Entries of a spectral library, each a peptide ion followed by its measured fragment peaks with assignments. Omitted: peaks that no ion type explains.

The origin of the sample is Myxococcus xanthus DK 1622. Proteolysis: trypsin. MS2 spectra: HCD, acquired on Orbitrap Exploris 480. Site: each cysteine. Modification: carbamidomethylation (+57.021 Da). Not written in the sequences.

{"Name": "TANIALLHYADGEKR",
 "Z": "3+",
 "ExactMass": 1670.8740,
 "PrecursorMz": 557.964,
 "peaks": [[287.1347,100,"b3"],[303.2135,84,"y2"],[488.2357,58,"y8++"],[544.7773,40,"y9++"],[601.3198,34,"y10++"],[636.8374,87,"y11++"],[675.3414,62,"y6"],[750.4039,38,"y13++"],[838.4045,93,"y7"],[839.4072,95,"y7 13C"],[975.4673,66,"y8"],[1088.5441,28,"y9"]]}
Reliability: 99%

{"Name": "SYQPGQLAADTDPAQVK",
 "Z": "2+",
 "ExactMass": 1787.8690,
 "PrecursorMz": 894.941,
 "peaks": [[251.1027,19,"b2"],[283.1401,29,"internal QPG"],[292.1297,4,"internal YQ"],[297.1562,4,"internal PAQ"],[356.2296,2,"y3-H2O"],[361.1505,2,"b3-H2O"],[374.2403,3,"y3"],[379.1596,14,"b3"],[396.2241,16,"internal PGQL"],[467.2617,9,"internal PGQLA"],[533.2358,1,"b5"],[538.2983,5,"internal PGQLAA"],[542.3298,63,"y5"],[619.8197,2,"y12-H2O++"],[643.2850,2,"b6-H2O"],[644.2701,2,"b6-NH3"],[657.3579,5,"y6"],[661.2941,6,"b6"],[696.8574,3,"y14-H2O++"],[697.3544,9,"y14-NH3++"],[705.8648,100,"y14++"],[756.3664,2,"b7-H2O"],[757.3589,2,"b7-NH3"],[758.4041,13,"y7"],[760.8887,17,"y15-H2O++"],[769.8953,8,"y15++"],[774.3780,8,"b7"],[845.4208,4,"b8"],[873.4314,18,"y8"],[886.4346,3,"parent-NH3++"],[916.4575,2,"b9"],[944.4686,36,"y9"],[1015.5059,50,"y10"],[1128.5900,32,"y11"],[1239.6230,2,"y12-NH3"],[1247.5494,2,"b12"],[1256.6467,4,"y12"],[1313.6700,9,"y13"],[1392.7245,2,"y14-H2O"],[1393.6899,4,"y14-NH3"],[1410.7247,91,"y14"]]}
Reliability: 99%

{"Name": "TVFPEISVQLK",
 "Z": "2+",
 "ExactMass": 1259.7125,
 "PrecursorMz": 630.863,
 "peaks": [[260.1964,3,"y2"],[315.1691,3,"internal SVQ"],[340.1869,6,"internal PEI"],[348.1919,9,"b3"],[370.2445,2,"y3-H2O"],[371.2309,2,"y3-NH3"],[374.1709,5,"internal FPE"],[388.2560,9,"y3"],[427.2195,2,"internal PEIS"],[448.2643,2,"y8-H2O++"],[457.2713,91,"y8++"],[487.2526,1,"internal FPEI"],[487.3257,4,"y4"],[526.2877,2,"internal PEISV"],[530.8053,50,"y9++"],[574.3593,16,"y5"],[654.3492,5,"internal PEISVQ"],[687.4404,20,"y6"],[798.4734,2,"y7-H2O"],[816.4821,22,"y7"],[913.5348,100,"y8"],[1060.6038,37,"y9"]]}
Reliability: 99%

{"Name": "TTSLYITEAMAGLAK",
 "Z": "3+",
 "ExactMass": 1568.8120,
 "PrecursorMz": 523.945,
 "peaks": [[364.1898,22,"internal SLY"],[385.2072,22,"b4-H2O"],[388.2578,32,"y4"],[459.2941,51,"y5"],[548.2713,27,"b5-H2O"],[566.2834,37,"b5"],[590.3342,66,"y6"],[661.3701,100,"y7"],[790.4119,52,"y8"],[891.4634,58,"y9"]]}
Reliability: 99%